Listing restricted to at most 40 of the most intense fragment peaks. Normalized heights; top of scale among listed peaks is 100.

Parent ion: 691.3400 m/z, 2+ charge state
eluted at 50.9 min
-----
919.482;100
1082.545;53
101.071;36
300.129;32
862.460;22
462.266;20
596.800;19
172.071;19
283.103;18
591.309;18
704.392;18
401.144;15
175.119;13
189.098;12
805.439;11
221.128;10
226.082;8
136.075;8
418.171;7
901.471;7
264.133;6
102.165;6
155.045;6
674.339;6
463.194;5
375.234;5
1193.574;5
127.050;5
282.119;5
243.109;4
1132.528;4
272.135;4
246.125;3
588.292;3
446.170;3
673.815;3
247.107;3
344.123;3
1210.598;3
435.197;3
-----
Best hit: GNQYGGTLESSIR
Posterior probability: 99%
Molecular formula: C57H92N18O22 | Mass error: +1.5 ppm | Backbone bonds with an ion: 10 of 12
Identified fragments: y1 175.119 | y3 375.234 | y4 462.266 | y5 591.309 | y6 704.392 | y7 805.439 | y8 862.460 | y9 919.482 | y10 1082.545 | y11 1210.598 | b2 172.071 | b3 300.129 | b4 463.194 | y9-18 901.471 | y11-17 1193.574 | y11-18^2 596.800 | b2-17 155.045 | b3-18 282.119 | b3-17 283.103 | b4-17 446.170 | a3 272.135 | a4 435.197 | NQ internal 243.109 | imm Q 101.071 | imm Y 136.075

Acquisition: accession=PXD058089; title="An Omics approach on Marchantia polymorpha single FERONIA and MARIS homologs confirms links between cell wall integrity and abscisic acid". The sample was prepared from Marchantia polymorpha. The protein sample was treated with trypsin for digestion. Mass spectrometer: Q Exactive Plus. Fragmentation method: HCD.